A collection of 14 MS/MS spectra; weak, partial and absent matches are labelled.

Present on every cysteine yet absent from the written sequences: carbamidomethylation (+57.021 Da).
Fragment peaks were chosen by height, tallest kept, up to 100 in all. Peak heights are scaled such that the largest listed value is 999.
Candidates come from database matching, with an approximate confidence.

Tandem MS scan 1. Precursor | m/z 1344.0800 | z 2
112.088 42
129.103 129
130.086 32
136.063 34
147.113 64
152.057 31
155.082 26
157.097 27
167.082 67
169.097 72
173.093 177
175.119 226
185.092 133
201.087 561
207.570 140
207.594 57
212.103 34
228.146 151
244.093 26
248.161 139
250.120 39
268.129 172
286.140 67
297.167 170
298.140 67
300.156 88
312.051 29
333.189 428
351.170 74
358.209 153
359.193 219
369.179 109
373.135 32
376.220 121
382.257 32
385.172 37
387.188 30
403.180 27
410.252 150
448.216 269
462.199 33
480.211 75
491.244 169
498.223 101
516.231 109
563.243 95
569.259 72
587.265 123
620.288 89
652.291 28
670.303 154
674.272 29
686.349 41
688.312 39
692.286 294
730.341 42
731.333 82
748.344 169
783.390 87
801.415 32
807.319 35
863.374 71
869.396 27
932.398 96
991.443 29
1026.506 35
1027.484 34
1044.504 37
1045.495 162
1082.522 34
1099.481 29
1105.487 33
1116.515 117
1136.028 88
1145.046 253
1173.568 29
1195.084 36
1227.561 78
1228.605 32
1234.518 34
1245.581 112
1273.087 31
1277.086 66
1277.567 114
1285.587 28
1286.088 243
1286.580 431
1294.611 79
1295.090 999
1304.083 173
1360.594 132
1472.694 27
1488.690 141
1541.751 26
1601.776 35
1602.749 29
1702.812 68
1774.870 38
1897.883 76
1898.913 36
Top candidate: RAS[Phospho]LSTNNSELAEENAIDEDDSAR
Confidence: high, 85%
Other candidates: RASLSTNNS[Phospho]ELAEENAIDEDDSAR [very low, 10%]
The site of the modification is ambiguous.
Modifications: phosphorylation on S3
Molecular formula: C102H168N33O50P
Precursor mass error: +3.7 ppm
Ions assigned for the leading candidate: 175.119: y1 +R, 333.189: y3 +SA, 448.216: y4 +D, 563.243: y5 +D, 692.286: y6 +E, 807.319: y7 +D, 991.443: y9 +AI, 1105.487: y10 +N, 1234.518: y11 +E, 228.146: b2 +RA, 674.272: y6-H2O, 297.167: b3-H3PO4, 410.252: b4-H3PO4, 1897.883: b18-H3PO4, 1295.090: precursor-H3PO4(2+), 300.156: int AID, 373.135: int EEN, 112.088: imm R-NH3

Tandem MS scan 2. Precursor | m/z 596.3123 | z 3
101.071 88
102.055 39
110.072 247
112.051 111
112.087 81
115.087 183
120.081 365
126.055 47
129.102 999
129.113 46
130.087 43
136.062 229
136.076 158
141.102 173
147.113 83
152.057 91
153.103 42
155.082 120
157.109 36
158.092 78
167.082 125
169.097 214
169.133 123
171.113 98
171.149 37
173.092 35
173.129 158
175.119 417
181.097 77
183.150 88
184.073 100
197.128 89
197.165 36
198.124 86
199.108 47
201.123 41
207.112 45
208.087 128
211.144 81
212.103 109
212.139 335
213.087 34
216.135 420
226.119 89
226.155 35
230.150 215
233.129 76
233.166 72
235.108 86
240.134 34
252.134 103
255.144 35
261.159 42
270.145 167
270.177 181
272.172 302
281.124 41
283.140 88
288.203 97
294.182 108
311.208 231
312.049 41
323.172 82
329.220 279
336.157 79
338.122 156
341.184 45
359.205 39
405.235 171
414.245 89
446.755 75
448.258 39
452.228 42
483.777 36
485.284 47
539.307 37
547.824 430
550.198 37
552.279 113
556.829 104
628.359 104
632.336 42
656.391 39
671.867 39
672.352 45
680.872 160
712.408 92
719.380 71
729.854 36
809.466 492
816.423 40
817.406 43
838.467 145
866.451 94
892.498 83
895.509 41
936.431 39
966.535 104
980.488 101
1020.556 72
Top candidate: SKLPATAQT[Phospho]PPKQSPR
Confidence: very high, 99%
Modifications: phosphorylation on T9
Molecular formula: C74H128N23O26P
Precursor mass error: +0.7 ppm
Ions assigned: 175.119: y1 +R, 272.172: y2 +P, 359.205: y3 +S, 712.408: y6 +PKQ, 809.466: y7 +P, 405.235: y7(2+), 729.854: y13(2+), 216.135: b2 +SK, 329.220: b3 +L, 157.109: y1-H2O, 158.092: y1-NH3, 255.144: y2-NH3, 892.498: y8-H3PO4, 446.755: y8-H3PO4(2+), 1020.556: y9-H3PO4, 632.336: y12-H3PO4(2+), 680.872: y13-H3PO4(2+), 198.124: b2-H2O, 199.108: b2-NH3, 311.208: b3-H2O, 252.134: int PAT-H2O, 270.145: int PAT, 341.184: int PATA, 101.071: imm Q, 112.087: imm R-NH3, 129.113: imm R

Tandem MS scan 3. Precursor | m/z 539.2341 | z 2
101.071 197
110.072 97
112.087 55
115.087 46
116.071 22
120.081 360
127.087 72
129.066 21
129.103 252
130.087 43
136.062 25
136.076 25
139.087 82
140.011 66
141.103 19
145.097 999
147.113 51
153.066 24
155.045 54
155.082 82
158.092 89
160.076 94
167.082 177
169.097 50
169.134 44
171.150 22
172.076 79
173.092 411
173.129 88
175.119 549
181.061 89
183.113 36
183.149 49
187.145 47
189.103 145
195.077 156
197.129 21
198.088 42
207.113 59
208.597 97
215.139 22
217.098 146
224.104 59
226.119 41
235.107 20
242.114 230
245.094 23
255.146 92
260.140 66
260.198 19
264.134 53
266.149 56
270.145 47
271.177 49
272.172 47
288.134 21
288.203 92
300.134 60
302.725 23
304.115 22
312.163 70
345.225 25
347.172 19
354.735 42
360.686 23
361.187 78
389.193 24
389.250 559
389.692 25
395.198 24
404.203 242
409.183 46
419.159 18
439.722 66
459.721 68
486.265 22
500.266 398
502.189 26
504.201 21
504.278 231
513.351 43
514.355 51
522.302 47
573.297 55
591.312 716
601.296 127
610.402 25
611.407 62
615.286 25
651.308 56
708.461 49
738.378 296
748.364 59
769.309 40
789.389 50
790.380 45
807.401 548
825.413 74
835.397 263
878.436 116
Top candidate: TAS[Phospho]FSDTIR
Confidence: very high, 99%
Modifications: phosphorylation on S3
Molecular formula: C42H69N12O19P
Precursor mass error: -0.3 ppm
Ions assigned: 175.119: y1 +R, 288.203: y2 +I, 389.250: y3 +T, 504.278: y4 +D, 591.312: y5 +S, 738.378: y6 +F, 173.092: b2 +TA, 158.092: y1-NH3, 271.177: y2-NH3, 486.265: y4-H2O, 573.297: y5-H2O, 360.686: y6-H2O(2+), 807.401: y7-H3PO4, 404.203: y7-H3PO4(2+), 878.436: y8-H3PO4, 439.722: y8-H3PO4(2+), 155.082: b2-H2O, 242.114: b3-H3PO4, 145.097: a2, 187.145: int TI-CO, 197.129: int TI-H2O, 207.113: int FS-CO, 215.139: int TI, 217.098: int FS-H2O, 235.107: int FS, 304.115: int SDT, 112.087: imm R-NH3, 120.081: imm F

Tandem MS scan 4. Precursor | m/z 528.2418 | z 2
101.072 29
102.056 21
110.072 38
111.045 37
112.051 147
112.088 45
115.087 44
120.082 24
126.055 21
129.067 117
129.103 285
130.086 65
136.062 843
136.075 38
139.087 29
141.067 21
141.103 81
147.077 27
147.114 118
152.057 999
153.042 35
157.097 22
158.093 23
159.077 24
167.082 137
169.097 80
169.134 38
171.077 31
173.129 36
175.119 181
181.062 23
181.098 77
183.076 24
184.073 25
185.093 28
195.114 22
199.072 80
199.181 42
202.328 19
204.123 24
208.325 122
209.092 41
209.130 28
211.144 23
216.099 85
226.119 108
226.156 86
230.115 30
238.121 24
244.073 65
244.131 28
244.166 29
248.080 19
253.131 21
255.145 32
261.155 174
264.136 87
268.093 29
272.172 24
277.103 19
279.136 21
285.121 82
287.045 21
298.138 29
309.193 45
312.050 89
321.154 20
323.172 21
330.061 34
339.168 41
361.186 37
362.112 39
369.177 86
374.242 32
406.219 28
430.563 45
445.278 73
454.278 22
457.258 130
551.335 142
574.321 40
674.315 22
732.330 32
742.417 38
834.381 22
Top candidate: TNS[Phospho]VEAINK
Confidence: high, 90%
Modifications: phosphorylation on S3
Molecular formula: C40H71N12O19P
Precursor mass error: -0.5 ppm
Ions assigned: 147.114: y1 +K, 261.155: y2 +N, 374.242: y3 +I, 445.278: y4 +A, 574.321: y5 +E, 216.099: b2 +TN, 129.103: y1-H2O, 130.086: y1-NH3, 244.131: y2-NH3, 742.417: y7-H3PO4, 199.072: b2-NH3, 285.121: b3-H3PO4, 102.056: imm E

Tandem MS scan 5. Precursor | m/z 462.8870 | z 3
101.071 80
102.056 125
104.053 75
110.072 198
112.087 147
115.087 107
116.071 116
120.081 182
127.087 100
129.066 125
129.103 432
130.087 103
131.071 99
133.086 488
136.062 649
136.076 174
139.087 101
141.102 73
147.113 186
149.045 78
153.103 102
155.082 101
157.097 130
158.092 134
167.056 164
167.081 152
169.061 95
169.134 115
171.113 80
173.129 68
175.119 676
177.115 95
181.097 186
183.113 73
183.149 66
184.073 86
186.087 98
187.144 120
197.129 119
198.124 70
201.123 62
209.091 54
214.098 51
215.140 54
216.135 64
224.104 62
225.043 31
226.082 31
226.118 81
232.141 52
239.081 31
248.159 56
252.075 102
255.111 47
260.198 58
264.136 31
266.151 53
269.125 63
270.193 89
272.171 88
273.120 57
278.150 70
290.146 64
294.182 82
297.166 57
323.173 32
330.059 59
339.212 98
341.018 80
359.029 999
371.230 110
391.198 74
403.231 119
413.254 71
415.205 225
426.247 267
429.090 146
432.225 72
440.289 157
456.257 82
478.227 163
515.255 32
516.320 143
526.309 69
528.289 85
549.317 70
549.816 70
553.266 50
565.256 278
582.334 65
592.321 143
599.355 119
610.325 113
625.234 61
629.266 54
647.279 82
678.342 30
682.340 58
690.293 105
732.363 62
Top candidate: KSS[Phospho]QNVM[Oxidation]IIDR
Confidence: moderate, 75%
Other candidates: KS[Phospho]SQNVM[Oxidation]IIDR [very low, 10%]; something unlisted [very low, 15%]
The site of the modification is ambiguous.
Ions assigned for the leading candidate: 175.119: y1 +R, 290.146: y2 +D, 403.231: y3 +I, 516.320: y4 +I, 216.135: b2 +KS, 625.234: b5 +S[Phospho]QN, 158.092: y1-NH3, 273.120: y2-NH3, 599.355: y5-CH4SO, 323.173: y5-H2O(2+), 198.124: b2-H2O, 264.136: b5-H3PO4(2+), 101.071: imm Q, 104.053: imm M, 112.087: imm R-NH3

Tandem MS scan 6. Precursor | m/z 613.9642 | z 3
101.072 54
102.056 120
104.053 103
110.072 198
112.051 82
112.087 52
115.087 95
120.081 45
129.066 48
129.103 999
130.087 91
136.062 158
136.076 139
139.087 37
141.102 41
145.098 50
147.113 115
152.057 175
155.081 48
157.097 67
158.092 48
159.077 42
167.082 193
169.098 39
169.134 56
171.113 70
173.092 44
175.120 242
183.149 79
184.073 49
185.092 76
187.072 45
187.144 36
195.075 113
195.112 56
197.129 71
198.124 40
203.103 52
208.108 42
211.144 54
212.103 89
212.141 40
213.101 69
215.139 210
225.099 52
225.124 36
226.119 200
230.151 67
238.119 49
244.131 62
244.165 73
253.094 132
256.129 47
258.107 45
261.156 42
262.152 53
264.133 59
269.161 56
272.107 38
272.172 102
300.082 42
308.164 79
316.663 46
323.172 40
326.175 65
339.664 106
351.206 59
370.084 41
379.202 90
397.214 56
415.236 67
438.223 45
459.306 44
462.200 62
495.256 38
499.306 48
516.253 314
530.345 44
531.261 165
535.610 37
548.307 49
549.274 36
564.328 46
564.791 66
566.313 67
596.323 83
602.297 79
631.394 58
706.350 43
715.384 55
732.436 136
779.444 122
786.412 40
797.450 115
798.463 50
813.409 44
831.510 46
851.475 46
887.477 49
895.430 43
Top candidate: MGT[Phospho]PSAGAGAGAVTTAGVKR
Confidence: moderate, 80%
Other candidates: MGTPS[Phospho]AGAGAGAVTTAGVKR [very low, 10%]
The site of the modification is ambiguous.
Ions assigned for the leading candidate: 175.120: y1 +R, 459.306: y4 +GVK, 530.345: y5 +A, 631.394: y6 +T, 732.436: y7 +T, 831.510: y8 +V, 370.084: b3 +MGT[Phospho], 158.092: y1-NH3, 272.107: b3-H3PO4, 104.053: imm M, 112.087: imm R-NH3

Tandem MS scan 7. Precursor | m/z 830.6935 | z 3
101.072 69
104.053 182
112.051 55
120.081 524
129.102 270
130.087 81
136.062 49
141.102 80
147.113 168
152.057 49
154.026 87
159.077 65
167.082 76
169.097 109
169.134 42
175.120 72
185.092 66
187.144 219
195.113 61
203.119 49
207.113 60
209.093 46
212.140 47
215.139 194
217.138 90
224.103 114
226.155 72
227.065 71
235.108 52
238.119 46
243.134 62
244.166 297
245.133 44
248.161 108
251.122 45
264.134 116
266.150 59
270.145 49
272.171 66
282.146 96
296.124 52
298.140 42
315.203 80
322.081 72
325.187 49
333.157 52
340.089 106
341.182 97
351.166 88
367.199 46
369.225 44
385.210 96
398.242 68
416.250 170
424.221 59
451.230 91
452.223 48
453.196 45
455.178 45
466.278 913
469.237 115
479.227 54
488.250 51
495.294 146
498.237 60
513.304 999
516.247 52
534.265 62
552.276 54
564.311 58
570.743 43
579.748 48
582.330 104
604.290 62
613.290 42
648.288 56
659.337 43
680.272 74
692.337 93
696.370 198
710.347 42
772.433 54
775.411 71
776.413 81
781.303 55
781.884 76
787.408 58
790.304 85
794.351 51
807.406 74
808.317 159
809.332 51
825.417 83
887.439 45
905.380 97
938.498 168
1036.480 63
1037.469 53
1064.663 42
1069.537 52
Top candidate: AST[Phospho]PDKQPPSSFMLENS[Phospho]PPATK
Confidence: high, 90%
Other candidates: AS[Phospho]TPDKQPPSSFMLENS[Phospho]PPATK [very low, 5%]
The site of the modification is ambiguous.
Modifications: phosphorylation on T3 and phosphorylation on S17
Molecular formula: C101H162N26O41P2S
Precursor mass error: -0.0 ppm
Ions assigned for the leading candidate: 147.113: y1 +K, 248.161: y2 +T, 416.250: y4 +PA, 513.304: y5 +P, 794.351: y7 +NS[Phospho], 1036.480: y9 +LE, 159.077: b2 +AS, 340.089: b3 +T[Phospho], 680.272: b6 +PDK, 808.317: b7 +Q, 905.380: b8 +P, 453.196: b8(2+), 129.102: y1-H2O, 130.087: y1-NH3, 398.242: y4-H2O, 495.294: y5-H2O, 582.330: y6-H3PO4, 696.370: y7-H3PO4, 825.417: y8-H3PO4, 938.498: y9-H3PO4, 1069.537: y10-H3PO4, 322.081: b3-H2O, 710.347: b7-H3PO4, 790.304: b7-H2O, 807.406: b8-H3PO4, 579.748: b11-H2O(2+), 613.290: b12-H3PO4(2+), 1037.469: b19-H3PO4(2+), 141.102: int PA-CO, 167.082: int PS-H2O, 169.097: int PA, 185.092: int PS, 195.113: int PP, 207.113: int SF-CO, 215.139: int LE-CO, 217.138: int ML-CO, 235.108: int SF, 243.134: int LE, 245.133: int ML, 264.134: int PPS-H2O, 266.150: int PPA, 270.145: int PAT, 282.146: int PPS, 341.182: int PDK, 367.199: int PPAT, 516.247: int PPSSF, 101.072: imm Q, 104.053: imm M, 120.081: imm F

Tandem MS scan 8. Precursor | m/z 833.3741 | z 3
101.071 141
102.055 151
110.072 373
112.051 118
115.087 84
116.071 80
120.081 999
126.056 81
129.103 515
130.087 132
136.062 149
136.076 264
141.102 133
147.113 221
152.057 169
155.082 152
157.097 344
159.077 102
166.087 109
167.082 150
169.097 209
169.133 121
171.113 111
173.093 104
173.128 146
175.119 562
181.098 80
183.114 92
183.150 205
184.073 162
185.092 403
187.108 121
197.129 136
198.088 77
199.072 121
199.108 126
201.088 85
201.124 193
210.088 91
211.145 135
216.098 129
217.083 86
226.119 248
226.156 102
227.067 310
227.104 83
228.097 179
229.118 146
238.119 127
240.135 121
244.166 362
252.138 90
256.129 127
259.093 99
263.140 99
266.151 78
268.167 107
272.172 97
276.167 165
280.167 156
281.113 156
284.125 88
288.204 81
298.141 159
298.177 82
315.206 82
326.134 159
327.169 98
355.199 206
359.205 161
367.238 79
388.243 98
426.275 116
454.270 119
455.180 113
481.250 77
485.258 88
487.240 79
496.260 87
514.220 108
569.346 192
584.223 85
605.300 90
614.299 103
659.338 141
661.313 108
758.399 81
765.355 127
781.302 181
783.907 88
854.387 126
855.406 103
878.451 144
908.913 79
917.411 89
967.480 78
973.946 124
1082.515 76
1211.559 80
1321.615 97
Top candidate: SPLGVLGGSSQS[Phospho]HEDIYQSAETR
Confidence: low, 45%
Other candidates: SPLGVLGGSS[Phospho]QSHEDIYQSAETR [very low, 25%]; SPLGVLGGS[Phospho]SQSHEDIYQSAETR [very low, 25%]
The site of the modification is ambiguous.
Ions assigned for the leading candidate: 175.119: y1 +R, 276.167: y2 +T, 967.480: y8, 1082.515: y9 +D, 1211.559: y10 +E, 185.092: b2 +SP, 298.177: b3 +L, 355.199: b4 +G, 454.270: b5 +V, 917.411: y17-H3PO4(2+), 973.946: y18-H3PO4(2+), 167.082: b2-H2O, 280.167: b3-H2O, 855.406: b17-H3PO4(2+), 157.097: a2, 426.275: a5, 268.167: int PLG, 101.071: imm Q, 102.055: imm E, 110.072: imm H, 136.076: imm Y

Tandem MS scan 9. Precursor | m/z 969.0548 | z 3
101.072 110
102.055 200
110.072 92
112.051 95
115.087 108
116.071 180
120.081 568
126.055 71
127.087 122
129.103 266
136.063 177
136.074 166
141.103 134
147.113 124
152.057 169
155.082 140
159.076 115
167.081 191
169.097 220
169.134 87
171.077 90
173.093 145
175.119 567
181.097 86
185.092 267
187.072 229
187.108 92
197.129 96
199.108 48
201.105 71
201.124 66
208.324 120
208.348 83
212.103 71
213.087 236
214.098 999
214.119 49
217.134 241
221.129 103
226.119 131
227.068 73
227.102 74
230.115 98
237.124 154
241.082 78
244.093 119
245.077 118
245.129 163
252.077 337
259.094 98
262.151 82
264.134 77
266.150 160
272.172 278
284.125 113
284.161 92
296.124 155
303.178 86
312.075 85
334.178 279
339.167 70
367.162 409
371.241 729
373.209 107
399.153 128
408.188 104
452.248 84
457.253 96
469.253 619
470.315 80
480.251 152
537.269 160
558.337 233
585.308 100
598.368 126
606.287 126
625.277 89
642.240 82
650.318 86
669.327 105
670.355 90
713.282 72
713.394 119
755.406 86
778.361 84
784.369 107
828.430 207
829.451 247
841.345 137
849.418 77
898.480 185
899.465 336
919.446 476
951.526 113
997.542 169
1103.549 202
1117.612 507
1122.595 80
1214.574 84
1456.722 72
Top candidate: GPPSES[Phospho]LGAAS[Phospho]EDEGEEGFADDQVPVR
Confidence: high, 90%
Other candidates: GPPS[Phospho]ESLGAAS[Phospho]EDEGEEGFADDQVPVR [very low, 5%]
The site of the modification is ambiguous.
Modifications: phosphorylation on S6 and phosphorylation on S11
Molecular formula: C114H175N31O54P2
Precursor mass error: +1.7 ppm
Ions assigned for the leading candidate: 175.119: y1 +R, 371.241: y3 +PV, 470.315: y4 +V, 598.368: y5 +Q, 713.394: y6 +D, 828.430: y7 +D, 899.465: y8 +A, 1103.549: y10 +GF, 155.082: b2 +GP, 339.167: b4 +PS, 1214.574: y11-H2O, 650.318: b7-H3PO4, 849.418: b10-H3PO4, 127.087: a2, 101.072: imm Q, 102.055: imm E, 120.081: imm F

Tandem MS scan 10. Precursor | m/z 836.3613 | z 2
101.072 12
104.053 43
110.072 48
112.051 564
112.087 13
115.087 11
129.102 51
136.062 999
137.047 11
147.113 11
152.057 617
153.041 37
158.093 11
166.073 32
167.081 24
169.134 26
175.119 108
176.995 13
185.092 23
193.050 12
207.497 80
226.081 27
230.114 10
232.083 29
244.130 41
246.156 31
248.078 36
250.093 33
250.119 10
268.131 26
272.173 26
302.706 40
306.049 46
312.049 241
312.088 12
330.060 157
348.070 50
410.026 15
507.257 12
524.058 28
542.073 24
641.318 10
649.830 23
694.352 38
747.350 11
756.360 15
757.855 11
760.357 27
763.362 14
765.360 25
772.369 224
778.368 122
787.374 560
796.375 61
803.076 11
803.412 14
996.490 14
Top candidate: SGMPST[Phospho]PRPSSSSSAR
Confidence: low, 50%
Other candidates: SGMPS[Phospho]TPRPSSSSSAR [very low, 35%]; something unlisted [very low, 15%]
The site of the modification is ambiguous.
Ions assigned for the leading candidate: 175.119: y1 +R, 246.156: y2 +A, 507.257: y5 +SSS, 778.368: y8 +PSS, 158.093: y1-NH3, 760.357: y8-H2O, 649.830: y13-H3PO4(2+), 796.375: b8-H3PO4, 787.374: precursor-H3PO4(2+), 104.053: imm M, 112.087: imm R-NH3

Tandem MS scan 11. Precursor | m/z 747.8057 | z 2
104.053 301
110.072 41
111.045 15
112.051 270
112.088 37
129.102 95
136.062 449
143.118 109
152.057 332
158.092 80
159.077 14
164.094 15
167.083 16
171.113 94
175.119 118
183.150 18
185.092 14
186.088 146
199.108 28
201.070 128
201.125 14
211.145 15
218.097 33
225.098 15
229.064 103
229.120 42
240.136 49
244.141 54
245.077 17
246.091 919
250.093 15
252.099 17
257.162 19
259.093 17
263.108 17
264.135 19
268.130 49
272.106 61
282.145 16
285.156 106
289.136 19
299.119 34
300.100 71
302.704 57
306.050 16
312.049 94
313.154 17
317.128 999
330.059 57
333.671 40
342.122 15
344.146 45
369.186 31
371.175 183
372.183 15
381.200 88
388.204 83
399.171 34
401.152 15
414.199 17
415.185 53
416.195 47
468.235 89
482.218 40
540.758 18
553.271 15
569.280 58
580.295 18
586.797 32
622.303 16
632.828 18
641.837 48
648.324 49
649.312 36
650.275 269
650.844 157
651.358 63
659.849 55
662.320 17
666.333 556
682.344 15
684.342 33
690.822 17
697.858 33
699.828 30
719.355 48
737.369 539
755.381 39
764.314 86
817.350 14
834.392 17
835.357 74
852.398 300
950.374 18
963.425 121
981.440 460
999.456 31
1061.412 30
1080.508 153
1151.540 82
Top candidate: MNAVEDAPTSHS[Phospho]R
Confidence: very high, 98%
Modifications: phosphorylation on S12
Molecular formula: C56H92N19O25PS
Precursor mass error: -0.1 ppm
Ions assigned: 175.119: y1 +R, 342.122: y2 +S[Phospho], 764.314: y6, 835.357: y7 +A, 950.374: y8 +D, 246.091: b2 +MN, 317.128: b3 +A, 416.195: b4 +V, 158.092: y1-NH3, 244.141: y2-H3PO4, 381.200: y3-H3PO4, 468.235: y4-H3PO4, 569.280: y5-H3PO4, 666.333: y6-H3PO4, 333.671: y6-H3PO4(2+), 737.369: y7-H3PO4, 817.350: y7-H2O, 369.186: y7-H3PO4(2+), 852.398: y8-H3PO4, 981.440: y9-H3PO4, 1061.412: y9-H2O, 1080.508: y10-H3PO4, 540.758: y10-H3PO4(2+), 1151.540: y11-H3PO4, 229.064: b2-NH3, 299.119: b3-H2O, 300.100: b3-NH3, 399.171: b4-NH3, 218.097: a2, 289.136: a3, 388.204: a4, 143.118: int AV-CO, 171.113: int AV, 186.088: int NA, 199.108: int PT, 201.125: int VE-CO, 225.098: int SH, 229.120: int VE, 245.077: int ED, 285.156: int NAV, 344.146: int VED, 414.199: int NAVE, 415.185: int AVED, 104.053: imm M, 110.072: imm H, 112.088: imm R-NH3

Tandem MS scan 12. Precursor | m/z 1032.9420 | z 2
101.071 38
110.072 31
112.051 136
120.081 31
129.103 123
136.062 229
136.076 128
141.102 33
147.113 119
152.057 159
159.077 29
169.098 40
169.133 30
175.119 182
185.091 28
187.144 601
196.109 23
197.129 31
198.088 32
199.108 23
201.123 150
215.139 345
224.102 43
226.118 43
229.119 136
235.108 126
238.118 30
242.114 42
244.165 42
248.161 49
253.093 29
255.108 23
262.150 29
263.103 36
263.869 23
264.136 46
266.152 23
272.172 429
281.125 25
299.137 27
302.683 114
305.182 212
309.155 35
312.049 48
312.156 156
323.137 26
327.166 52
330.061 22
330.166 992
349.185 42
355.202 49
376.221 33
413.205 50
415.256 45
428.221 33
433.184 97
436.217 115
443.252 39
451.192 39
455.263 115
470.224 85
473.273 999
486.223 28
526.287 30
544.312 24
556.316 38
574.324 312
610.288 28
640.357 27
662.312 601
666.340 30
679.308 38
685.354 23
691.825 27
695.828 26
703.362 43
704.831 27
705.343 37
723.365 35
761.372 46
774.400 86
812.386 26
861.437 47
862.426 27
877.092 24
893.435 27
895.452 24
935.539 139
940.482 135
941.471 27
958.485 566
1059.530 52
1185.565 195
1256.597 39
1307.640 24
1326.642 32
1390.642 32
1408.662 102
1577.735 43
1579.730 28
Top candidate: TIDLT[Phospho]SAGS[Phospho]TPSAETPAGTK
Confidence: low, 45%
Other candidates: TIDLTS[Phospho]AGS[Phospho]TPSAETPAGTK [low, 45%]
The site of the modification is ambiguous.
Ions assigned for the leading candidate: 147.113: y1 +K, 248.161: y2 +T, 305.182: y3 +G, 376.221: y4 +A, 473.273: y5 +P, 574.324: y6 +T, 703.362: y7 +E, 774.400: y8 +A, 861.437: y9 +S, 958.485: y10 +P, 1059.530: y11 +T, 215.139: b2 +TI, 330.166: b3 +D, 443.252: b4 +L, 129.103: y1-H2O, 455.263: y5-H2O, 685.354: y7-H2O, 940.482: y10-H2O, 197.129: b2-H2O, 312.156: b3-H2O, 526.287: b5-H3PO4, 187.144: a2, 415.256: a4, 141.102: int PA-CO, 159.077: int SA, 169.098: int PA, 185.091: int PS, 199.108: int TP, 201.123: int ID-CO, 226.118: int PAG, 229.119: int ID, 327.166: int TPAG, 486.223: int PSAET

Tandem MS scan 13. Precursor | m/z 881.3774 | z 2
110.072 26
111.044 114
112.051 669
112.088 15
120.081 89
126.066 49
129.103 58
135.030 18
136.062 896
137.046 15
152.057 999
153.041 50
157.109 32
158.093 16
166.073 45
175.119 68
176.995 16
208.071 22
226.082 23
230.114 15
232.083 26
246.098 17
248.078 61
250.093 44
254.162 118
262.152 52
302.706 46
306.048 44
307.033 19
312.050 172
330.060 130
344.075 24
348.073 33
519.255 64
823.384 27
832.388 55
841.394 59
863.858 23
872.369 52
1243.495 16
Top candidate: RPSVSAGT[Phospho]YEDQESR
Confidence: very low, 35%
Other candidates: RPSVS[Phospho]AGTYEDQESR [very low, 25%]; RPS[Phospho]VSAGTYEDQESR [very low, 15%]; RPSVSAGTY[Phospho]EDQESR [very low, 10%]
The site of the modification is ambiguous.
Ions assigned for the leading candidate: 175.119: y1 +R, 262.152: y2 +S, 519.255: y4 +QE, 254.162: b2 +RP, 1243.495: b11, 157.109: y1-H2O, 158.093: y1-NH3, 832.388: precursor-H3PO4(2+), 872.369: precursor-H2O(2+), 112.088: imm R-NH3

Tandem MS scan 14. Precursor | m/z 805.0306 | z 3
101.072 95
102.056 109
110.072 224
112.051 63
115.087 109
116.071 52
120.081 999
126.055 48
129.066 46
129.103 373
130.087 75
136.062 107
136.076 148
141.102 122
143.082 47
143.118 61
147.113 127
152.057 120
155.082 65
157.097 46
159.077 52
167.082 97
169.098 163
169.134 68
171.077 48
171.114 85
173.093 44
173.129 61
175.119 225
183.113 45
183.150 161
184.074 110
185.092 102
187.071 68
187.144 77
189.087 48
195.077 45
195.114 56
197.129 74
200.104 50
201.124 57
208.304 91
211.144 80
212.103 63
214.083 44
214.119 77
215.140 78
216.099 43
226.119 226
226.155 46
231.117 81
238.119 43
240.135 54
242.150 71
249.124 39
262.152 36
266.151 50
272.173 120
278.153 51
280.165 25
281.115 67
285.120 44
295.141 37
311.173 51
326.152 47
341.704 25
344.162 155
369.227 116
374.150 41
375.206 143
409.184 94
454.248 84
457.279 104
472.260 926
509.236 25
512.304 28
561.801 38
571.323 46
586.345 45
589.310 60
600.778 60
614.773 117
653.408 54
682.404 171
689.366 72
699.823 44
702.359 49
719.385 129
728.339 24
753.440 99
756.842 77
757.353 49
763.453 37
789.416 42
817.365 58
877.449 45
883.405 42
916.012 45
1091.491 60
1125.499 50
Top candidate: VNCEDNTSLGEFT[Phospho]LAPIPPMK
Confidence: low, 40%
Other candidates: VNCEDNTS[Phospho]LGEFTLAPIPPMK [very low, 35%]; VNCEDNT[Phospho]SLGEFTLAPIPPMK [very low, 10%]
The site of the modification is ambiguous.
Ions assigned for the leading candidate: 147.113: y1 +K, 278.153: y2 +M, 375.206: y3 +P, 472.260: y4 +P, 682.404: y6 +PI, 341.704: y6(2+), 753.440: y7 +A, 214.119: b2 +VN, 374.150: b3 +C, 129.103: y1-H2O, 130.087: y1-NH3, 454.248: y4-H2O, 1091.491: y19-H2O(2+), 326.152: int PPM, 102.056: imm E, 120.081: imm F

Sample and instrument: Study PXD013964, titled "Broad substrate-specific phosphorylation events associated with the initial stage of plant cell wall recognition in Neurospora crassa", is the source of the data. The sample under study is from Neurospora crassa. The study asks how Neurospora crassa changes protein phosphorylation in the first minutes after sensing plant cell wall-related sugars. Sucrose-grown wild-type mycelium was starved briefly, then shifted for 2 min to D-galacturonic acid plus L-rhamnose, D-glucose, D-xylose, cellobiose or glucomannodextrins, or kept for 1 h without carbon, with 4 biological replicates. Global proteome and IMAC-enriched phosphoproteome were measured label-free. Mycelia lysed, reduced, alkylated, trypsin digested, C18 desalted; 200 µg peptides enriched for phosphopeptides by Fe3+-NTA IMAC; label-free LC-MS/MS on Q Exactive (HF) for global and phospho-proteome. Digestion enzyme: trypsin.